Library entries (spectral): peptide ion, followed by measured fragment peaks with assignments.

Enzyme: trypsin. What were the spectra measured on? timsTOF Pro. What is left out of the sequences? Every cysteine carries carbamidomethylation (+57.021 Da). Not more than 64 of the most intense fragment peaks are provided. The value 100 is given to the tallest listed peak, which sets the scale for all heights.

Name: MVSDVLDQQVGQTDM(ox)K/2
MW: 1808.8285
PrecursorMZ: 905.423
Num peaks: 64
231.111 16
302.133 14 internal VSD
330.140 11
344.130 9
357.175 14 internal LDQ
373.211 11
385.244 9
401.198 21
409.171 19 y3
415.167 12 b4-H2O
415.216 30 internal SDVL
433.175 68 b4
443.262 11
504.251 31 a5
510.218 29 y4
522.255 10
532.242 41 b5
546.258 36
599.185 9
631.310 19
638.285 22 y5
640.294 10
640.799 12
645.323 31 b6
677.286 15 y6-H2O
689.840 10
695.302 100 y6
706.357 12
715.733 15
731.379 14
731.893 10
758.869 9
760.361 16 b7
786.356 12
790.375 19 y14^2+
794.370 41 y7
822.334 9
834.252 11
847.951 9
861.822 9
873.916 17
875.369 9
884.854 9
885.429 10
888.418 26 b8
897.405 20
897.437 10
922.429 39 y8
924.420 18
999.425 11 b9-NH3
1017.460 24
1019.412 10
1034.472 10
1050.489 17 y9
1115.536 58 b10
1165.509 26 y10
1215.593 9
1278.602 25 y11
1279.605 43
1441.536 12
1441.884 16
1492.710 15 y13
1790.813 40
1809.831 94 precursor
Match probability: 99%

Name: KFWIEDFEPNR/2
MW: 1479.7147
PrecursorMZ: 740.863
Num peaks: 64
330.196 2
334.153 2
369.184 3 y3-NH3
386.211 6 y3
413.239 3
444.236 2 b3-H2O
444.749 2
445.247 3
462.245 4 b3
515.251 2 y4
527.213 2
547.340 3 a4
575.332 5 b4
589.238 2
594.709 2
625.755 2
650.353 2
656.325 2
660.362 3
662.324 14 y5
673.401 2
677.378 2
677.395 2
680.277 4
682.792 3
684.319 2
684.812 3
704.373 3 b5
711.239 2
720.304 2
722.853 3
727.362 2
732.855 7
733.308 2
733.342 2
760.431 4
777.351 6 y6
779.383 2
820.403 2
877.441 2
879.448 2
886.392 2
906.391 21 y7
912.463 2
972.542 3
995.510 2
1019.475 9 y8
1088.545 2
1108.600 2
1205.556 16 y9
1250.413 6
1352.618 2 y10
1355.451 5
1369.720 2
1373.475 19
1392.567 5
1420.579 6
1437.469 15
1461.754 4
1479.832 2
1480.622 4
1480.719 100 precursor
1557.727 4
1994.122 3
Match probability: 99%

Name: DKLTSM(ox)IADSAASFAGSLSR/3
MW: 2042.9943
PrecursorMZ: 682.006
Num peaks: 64
249.123 7
406.157 9
423.220 11
458.294 9
463.268 7
496.241 7 b9^2+
497.302 7
501.276 7 y5-H2O
516.210 6
519.285 84 y5
528.266 11 b5-NH3
542.292 6
546.830 5
551.241 5
555.267 7
556.245 6
572.282 6
575.269 8 b11^2+
590.323 100 y6
597.318 6
610.360 8
621.312 7
628.329 10 b6-CH4SO
640.300 10
654.318 5
675.337 5
692.325 33 b6
701.348 6
707.069 6
720.353 5
737.392 71 y7
752.433 7
761.421 13
774.446 10
779.425 9
796.408 12
805.410 23 b7
808.481 9
817.457 8
824.424 94 y8
860.140 8
876.445 22 b8
895.460 37 y9
923.484 7
942.451 5
954.591 39
966.498 11 y10
991.468 12 b9
1059.515 12
1060.501 12 b10-H2O
1078.509 20 b10
1103.534 12
1130.523 16
1149.538 6 b11
1150.531 14
1220.558 5
1262.677 10
1390.775 22
1575.898 16
1601.803 13
1761.017 10
1873.103 8
2027.977 9
2125.237 7
Match probability: 99%